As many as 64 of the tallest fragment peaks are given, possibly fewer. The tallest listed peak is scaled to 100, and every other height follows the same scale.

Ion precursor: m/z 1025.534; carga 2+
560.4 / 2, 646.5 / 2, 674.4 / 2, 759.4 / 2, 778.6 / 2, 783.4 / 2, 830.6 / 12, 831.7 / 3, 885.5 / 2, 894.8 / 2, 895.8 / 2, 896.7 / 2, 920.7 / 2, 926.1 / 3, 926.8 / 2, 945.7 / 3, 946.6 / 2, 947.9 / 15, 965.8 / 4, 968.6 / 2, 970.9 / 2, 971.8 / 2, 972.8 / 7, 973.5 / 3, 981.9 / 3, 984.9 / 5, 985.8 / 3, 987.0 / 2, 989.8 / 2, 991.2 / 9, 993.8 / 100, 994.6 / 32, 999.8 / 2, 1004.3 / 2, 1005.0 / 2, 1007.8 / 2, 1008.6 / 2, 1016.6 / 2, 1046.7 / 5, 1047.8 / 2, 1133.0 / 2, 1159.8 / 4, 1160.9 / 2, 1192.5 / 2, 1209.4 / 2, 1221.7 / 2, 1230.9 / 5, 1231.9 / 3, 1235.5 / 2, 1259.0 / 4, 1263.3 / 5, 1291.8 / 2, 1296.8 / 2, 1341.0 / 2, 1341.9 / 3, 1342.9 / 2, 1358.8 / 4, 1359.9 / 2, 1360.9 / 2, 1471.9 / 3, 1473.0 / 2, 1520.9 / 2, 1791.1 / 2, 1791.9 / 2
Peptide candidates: {"AQM[Oxidation]TMIQAITDALRTELK": 0.60, "AQMTM[Oxidation]IQAITDALRTELK": 0.35}
Too few site-determining ions to place the modification firmly.
From protein: Pyruvate dehydrogenase E1 component subunit beta (pdhB, P21882)
Protein's organism: Bacillus subtilis
Labelled peaks (first sequence): 646.5 = y5 | 830.6 = y7 | 945.7 = y8 | 1046.7 = y9 | 1159.8 = y10 | 1230.9 = y11 | 1358.8 = y12 | 1471.9 = y13 | 926.1 = y16++ | 1291.8 = b12 | 1791.1 = b16 | 1341.0 = y12-H2O | 1341.9 = y12-NH3 | 831.7 = y7 iso1 | 946.6 = y8 iso1 | 1047.8 = y9 iso1 | 1160.9 = y10 iso1 | 1231.9 = y11 iso1 | 1342.9 = y12-NH3 iso1 | 1359.9 = y12 iso1 | 1473.0 = y13 iso1 | 1791.9 = b16 iso1

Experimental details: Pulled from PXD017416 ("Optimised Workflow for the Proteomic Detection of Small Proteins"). Biological source: Bacillus subtilis subsp. subtilis str. 168. Sample details: strain: 168 trp+; material: cells (intracellular proteins); extract: Lys-C digest; method: LTQ Orbitrap Elite, CID. Frag. method: CID. Fragments were measured at unit resolution, so match them within 0.5 m/z.